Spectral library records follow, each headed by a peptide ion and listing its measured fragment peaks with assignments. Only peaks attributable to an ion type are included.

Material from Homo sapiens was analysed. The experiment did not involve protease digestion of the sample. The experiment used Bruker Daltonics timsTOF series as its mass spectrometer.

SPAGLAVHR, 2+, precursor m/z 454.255
312.172 = 2 (y2), 313.153 = 4 (b4), 398.233 = 4 (a5), 426.229 = 2 (b5), 465.257 = 2 (y4-NH3), 482.277 = 16 (y4), 578.335 = 1 (b7-H2O), 595.361 = 10 (y5)
635.359 = 5 (y6-NH3), 652.384 = 54 (y6), 723.409 = 100 (y7), 733.404 = 2 (b8), 820.469 = 30 (y8)
Posterior probability: 99%

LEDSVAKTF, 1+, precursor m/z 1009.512
243.127 = 5 (b2), 358.152 = 6 (b3), 377.220 = 6 (y3-H2O), 395.222 = 28 (y3), 427.175 = 24 (b4-H2O), 431.167 = 7 (int EDSV), 445.190 = 11 (b4), 466.259 = 45 (y4)
467.268 = 3 (y4 M+1), 516.260 = 27 (a5), 526.245 = 17 (b5-H2O), 544.251 = 20 (b5), 565.333 = 16 (y5), 587.299 = 3 (a6), 597.283 = 16 (b6-H2O), 615.295 = 41 (b6)
634.349 = 4 (y6-H2O), 652.363 = 15 (y6), 743.388 = 50 (b7), 767.388 = 15 (y7), 826.425 = 24 (b8-H2O), 844.435 = 100 (b8), 879.406 = 10 (y8-NH3), 991.511 = 36 (prec-H2O)
Posterior probability: 99%